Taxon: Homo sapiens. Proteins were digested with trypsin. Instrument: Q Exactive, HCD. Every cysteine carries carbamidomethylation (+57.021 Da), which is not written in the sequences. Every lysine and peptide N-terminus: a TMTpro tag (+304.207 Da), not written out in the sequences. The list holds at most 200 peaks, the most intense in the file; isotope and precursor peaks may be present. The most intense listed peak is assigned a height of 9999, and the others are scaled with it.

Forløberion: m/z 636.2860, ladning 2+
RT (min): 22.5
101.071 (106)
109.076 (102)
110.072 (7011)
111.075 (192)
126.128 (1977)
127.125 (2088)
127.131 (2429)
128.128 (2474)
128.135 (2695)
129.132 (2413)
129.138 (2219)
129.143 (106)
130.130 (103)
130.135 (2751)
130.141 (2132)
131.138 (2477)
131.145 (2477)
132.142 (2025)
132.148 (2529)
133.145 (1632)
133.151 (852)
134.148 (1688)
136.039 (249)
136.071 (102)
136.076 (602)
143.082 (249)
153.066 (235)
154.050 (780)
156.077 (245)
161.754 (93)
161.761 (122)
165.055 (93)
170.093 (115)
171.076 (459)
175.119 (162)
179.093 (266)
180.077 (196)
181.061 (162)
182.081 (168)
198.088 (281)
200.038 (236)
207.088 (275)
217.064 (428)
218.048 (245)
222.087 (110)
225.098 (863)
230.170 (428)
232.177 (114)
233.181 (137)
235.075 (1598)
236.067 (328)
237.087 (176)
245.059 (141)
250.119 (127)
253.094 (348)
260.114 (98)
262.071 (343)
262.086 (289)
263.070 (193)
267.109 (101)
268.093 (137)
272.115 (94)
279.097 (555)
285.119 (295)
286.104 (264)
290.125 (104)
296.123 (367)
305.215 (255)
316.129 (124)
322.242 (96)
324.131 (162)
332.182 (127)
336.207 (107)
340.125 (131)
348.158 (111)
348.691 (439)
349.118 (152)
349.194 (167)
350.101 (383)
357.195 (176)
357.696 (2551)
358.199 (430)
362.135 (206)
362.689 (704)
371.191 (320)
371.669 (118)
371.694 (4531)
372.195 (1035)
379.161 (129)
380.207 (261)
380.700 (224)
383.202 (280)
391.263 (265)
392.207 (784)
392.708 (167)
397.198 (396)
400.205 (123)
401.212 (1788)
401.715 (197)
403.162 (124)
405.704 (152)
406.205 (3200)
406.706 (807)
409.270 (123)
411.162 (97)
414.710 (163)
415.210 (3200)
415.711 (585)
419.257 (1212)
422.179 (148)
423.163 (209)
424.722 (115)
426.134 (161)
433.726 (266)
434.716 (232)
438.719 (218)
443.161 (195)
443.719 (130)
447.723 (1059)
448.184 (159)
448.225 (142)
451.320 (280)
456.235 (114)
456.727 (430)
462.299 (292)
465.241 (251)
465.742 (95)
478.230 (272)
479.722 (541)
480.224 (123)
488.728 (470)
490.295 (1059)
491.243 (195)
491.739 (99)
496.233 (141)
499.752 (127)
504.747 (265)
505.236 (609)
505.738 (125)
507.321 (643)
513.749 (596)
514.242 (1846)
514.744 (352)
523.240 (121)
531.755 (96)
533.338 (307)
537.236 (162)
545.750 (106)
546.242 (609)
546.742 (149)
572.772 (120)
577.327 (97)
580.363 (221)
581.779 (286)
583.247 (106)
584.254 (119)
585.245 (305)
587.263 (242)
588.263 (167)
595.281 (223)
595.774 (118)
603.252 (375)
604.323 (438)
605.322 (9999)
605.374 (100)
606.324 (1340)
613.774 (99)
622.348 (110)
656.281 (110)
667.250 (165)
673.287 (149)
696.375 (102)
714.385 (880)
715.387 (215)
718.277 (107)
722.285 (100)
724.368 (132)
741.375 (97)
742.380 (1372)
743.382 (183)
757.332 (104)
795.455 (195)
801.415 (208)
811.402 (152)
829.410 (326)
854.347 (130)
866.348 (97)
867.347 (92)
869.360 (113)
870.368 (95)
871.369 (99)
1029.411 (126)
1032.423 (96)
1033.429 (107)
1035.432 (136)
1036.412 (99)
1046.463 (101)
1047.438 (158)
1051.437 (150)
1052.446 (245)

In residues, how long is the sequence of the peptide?
It has 8 residues.

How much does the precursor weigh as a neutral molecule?
Taking the proton mass 1.00728 off the m/z and then multiplying by 2 gives 1270.557 Da.

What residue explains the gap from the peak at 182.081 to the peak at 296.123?
The gap is 114.042, which matches asparagine (N), residue mass 114.043.

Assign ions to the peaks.
y1 +Y 182.081, y2 +N 296.123, y3 +M(ox) 443.161, y5 +HS 667.250, b1 +N 419.257, b2 +A 490.295, b3 +D 605.322, b4 +H 742.380, b4²⁺ 371.694, b5 +S 829.410, b5²⁺ 415.210, b6²⁺ +M(ox) 488.728, b7²⁺ +N 545.750, y2-NH3 279.097, y3-CH4SO 379.161, y3-NH3 426.134, y5-CH4SO 603.252, y6-CH4SO 718.277, b4-H2O 724.368, b4-H2O²⁺ 362.689, b5-H2O 811.402, b5-H2O²⁺ 406.205, b6-H2O²⁺ 479.722, b7-NH3²⁺ 537.236, a1 391.263, a2 462.299, a3 577.327, a4 714.385, a5 801.415, internal HS-H2O 207.088, internal SM(ox)-H2O 217.064, internal HS 225.098, internal SM(ox) 235.075, internal DH 253.094, internal M(ox)N 262.086, internal ADH 324.131, internal DHS 340.125, internal SM(ox)N 349.118, internal ADHS 411.162, immonium H 110.072, immonium Y 136.076, whole tag 305.215, reporter 126.128, reporter 127.125, reporter 127.131, reporter 128.128, reporter 128.135, reporter 129.132, reporter 129.138, reporter 129.143, reporter 130.130, reporter 130.135, reporter 130.141, reporter 131.138, reporter 131.145, reporter 132.142, reporter 132.148, reporter 133.145, reporter 133.151, reporter 134.148, immonium H isotope 111.075, b4²⁺ isotope 372.195, b5-H2O²⁺ isotope 406.706, b5²⁺ isotope 415.711, b6-H2O²⁺ isotope 480.224, b3 isotope 606.324, a4 isotope 715.387, b4 isotope 743.382

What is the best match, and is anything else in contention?
1. NADHSM(ox)NY, 99%